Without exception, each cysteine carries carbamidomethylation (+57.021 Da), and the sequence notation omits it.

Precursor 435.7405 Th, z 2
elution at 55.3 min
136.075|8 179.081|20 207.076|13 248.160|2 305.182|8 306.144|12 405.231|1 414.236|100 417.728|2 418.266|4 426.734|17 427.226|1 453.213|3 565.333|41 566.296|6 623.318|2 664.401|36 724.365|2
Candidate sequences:
1. [Carbamyl]-YVFLGTK | probable
Molecular formula: C42H63N9O11
Error: +2.0 ppm
Bonds covered: 6 of 6
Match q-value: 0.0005
Protein: Meprin A subunit alpha (Mep1a, P28825)
Protein positions: 402-408
Identified fragments:
136.075|8 [imm(Y)] 179.081|20 [a1] 207.076|13 [b1] 248.160|2 [y2] 305.182|8 [y3] 306.144|12 [b2] 405.231|1 [?] 414.236|100 [?] 417.728|2 [?] 418.266|4 [y4] 426.734|17 [precursor-H2O++] 427.226|1 [precursor-NH3++] 453.213|3 [b3] 565.333|41 [y5] 566.296|6 [b4] 623.318|2 [b5] 664.401|36 [y6] 724.365|2 [b6]

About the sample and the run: Sampled organism(s): Mus musculus. Experimental condition: genotype: humanized sickle cell disease (Townes); material: urinary exosomes. Cleaved with trypsin. The fragmentation method was CID, and the measurements were made on LTQ Orbitrap.